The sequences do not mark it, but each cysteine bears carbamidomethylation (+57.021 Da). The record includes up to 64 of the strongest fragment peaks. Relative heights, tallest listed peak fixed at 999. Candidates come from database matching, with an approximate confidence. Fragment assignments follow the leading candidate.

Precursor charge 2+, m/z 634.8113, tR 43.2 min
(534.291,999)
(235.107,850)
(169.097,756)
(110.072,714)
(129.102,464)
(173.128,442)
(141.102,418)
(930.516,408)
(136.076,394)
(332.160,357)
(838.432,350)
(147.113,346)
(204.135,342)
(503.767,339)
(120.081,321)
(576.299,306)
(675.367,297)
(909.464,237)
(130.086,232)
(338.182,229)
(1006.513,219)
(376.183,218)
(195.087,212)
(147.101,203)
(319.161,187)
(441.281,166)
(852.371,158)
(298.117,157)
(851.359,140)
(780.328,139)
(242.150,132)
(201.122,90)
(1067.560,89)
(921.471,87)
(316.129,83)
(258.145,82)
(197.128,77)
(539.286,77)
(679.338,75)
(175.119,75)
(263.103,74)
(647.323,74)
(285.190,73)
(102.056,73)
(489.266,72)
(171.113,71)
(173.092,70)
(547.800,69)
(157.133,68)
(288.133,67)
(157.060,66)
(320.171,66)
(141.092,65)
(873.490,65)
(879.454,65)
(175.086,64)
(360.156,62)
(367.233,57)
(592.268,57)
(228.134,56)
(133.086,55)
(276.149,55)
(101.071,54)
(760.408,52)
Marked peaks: imm(F) 120.081; y(1)-H2O 129.102; y(1)-NH3 130.086; imm(Y) 136.076; internal-PA-CO 141.102; y(1) 147.113; internal-PA 169.097; internal-LG 171.113; internal-SL-CO 173.128; internal-SL 201.122; y(2) 204.135; a(2) 235.107; internal-SLG 258.145; b(2) 263.103; y(3) 319.161; a(3) 332.160; b(3) 360.156; y(4) 376.183; y(5) 489.266; y(10)++ 503.767; y(6) 576.299; y(7) 675.367; y(8) 838.432; y(9) 909.464; y(10) 1006.513
Peptide call: DFPAYVSLGN[Deamidated]GK (high, 99%)
PTMs: deamidation on N10 | Precursor error: -0.3 ppm | Cleavages seen: 10 of 11 | Source protein: Os03g0605300 protein (OSJNBa0004G03.20, A3AK96) | Location: 334-345 | Organism: Oryza sativa | Observed mass: 1267.608 Da | Residues the ladder does not order: D1-F2

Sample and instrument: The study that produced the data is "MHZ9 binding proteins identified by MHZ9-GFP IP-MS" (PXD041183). The specimen is from Oryza sativa. The study identifies proteins that bind the rice protein MHZ9 by immunoprecipitation and mass spectrometry. Ethylene-treated etiolated seedlings expressing GFP-MHZ9 were to be compared with wild-type seedlings as negative control. Conditions of this sample: material: etiolated seedlings; treatment: ethylene; dose: 10 μL/L; time: 8 h ethylene, 2-day-old seedlings; extract: GFP-Trap immunoprecipitation. Proteolytic enzyme: trypsin. MS used: Q Exactive.